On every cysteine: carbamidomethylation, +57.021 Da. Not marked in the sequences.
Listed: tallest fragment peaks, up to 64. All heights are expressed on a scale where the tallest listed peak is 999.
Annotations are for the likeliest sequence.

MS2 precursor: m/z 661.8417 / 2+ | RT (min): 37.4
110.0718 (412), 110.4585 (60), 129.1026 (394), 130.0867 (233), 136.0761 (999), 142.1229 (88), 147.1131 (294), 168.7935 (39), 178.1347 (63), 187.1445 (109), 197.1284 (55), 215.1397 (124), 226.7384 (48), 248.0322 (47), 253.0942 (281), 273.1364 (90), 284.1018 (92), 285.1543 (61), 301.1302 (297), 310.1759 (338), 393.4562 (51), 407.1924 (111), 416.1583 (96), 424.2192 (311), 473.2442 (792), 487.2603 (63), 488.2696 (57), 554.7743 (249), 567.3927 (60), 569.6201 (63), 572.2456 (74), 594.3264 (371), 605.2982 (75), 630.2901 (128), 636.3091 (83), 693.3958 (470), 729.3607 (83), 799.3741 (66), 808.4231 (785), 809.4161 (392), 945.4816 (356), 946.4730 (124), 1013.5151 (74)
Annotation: 110.07 [imm. H], 129.10 [y1-H2O], 130.09 [y1-NH3], 136.08 [imm. Y], 147.11 [y1], 187.14 [a2], 197.13 [b2-H2O], 215.14 [b2], 253.09 [int HD], 273.14 [int YH-CO], 285.15 [int GLN], 301.13 [int YH], 310.18 [y2], 407.19 [y3-NH3], 416.16 [int YHD], 424.22 [y3], 473.24 [y8 2+], 554.77 [y9 2+], 594.33 [y5], 605.30 [y10 2+], 630.29 [b5], 693.40 [y6], 729.36 [b6], 808.42 [y7], 945.48 [y8], 1013.52 [b9]
Top hit: LTYHDVGLNYK
Est. probability: 99%
Modified residues: none; Cleavages seen: 9 of 10; Taxon: Homo sapiens; Neutral mass: 1321.669 Da; Stretches of unproven order: G7-L8

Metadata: Species of origin: Homo sapiens. Peptide fragmentation: HCD.